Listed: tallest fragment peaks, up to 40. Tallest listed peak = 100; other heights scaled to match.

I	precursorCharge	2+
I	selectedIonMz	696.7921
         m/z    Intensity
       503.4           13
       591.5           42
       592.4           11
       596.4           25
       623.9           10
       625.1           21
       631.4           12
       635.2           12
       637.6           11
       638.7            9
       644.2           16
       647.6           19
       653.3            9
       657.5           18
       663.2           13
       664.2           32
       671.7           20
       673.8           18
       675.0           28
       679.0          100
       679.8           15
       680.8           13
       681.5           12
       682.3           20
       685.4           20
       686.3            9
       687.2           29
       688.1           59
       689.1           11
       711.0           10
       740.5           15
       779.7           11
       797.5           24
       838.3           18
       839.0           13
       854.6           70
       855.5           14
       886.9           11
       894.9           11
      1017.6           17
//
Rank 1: SGGSSYGGGSSYGNR
Probability correct: 0.90
Modifications: none; Elemental formula: C55H81N19O24; Share of listed intensity explained: 30%; Cleavages seen: 5 of 14; Measured neutral mass: 1391.570 Da; Order not shown by the fragments: S1-G2, G3-S5, G9-R15
Fragment ions: 854.6 -> y9 | 688.1 -> parent-H2O++ | 596.4 -> b7 or y5 | 797.5 -> y8 | 625.1 -> y13++ | 1017.6 -> y10 | 740.5 -> y7 | 855.5 -> y9 isotope | 653.3 -> b8

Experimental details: In terms of species, the sample is from Selaginella moellendorffii. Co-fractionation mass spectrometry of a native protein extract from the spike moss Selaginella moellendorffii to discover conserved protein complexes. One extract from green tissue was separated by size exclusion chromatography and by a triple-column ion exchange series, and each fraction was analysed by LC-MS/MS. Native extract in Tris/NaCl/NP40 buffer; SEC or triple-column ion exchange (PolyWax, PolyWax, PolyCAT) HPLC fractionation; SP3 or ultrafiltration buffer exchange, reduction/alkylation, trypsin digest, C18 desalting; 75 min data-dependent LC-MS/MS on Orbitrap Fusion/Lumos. Recorded for this sample: run type: fraction series; material: green tissue; extract: native protein extract, size exclusion chromatography; fraction: SEC fraction 06. Cleaved with trypsin. Instrument of acquisition: Orbitrap Fusion Lumos. MS2 resolution: low (0.5 m/z tolerance).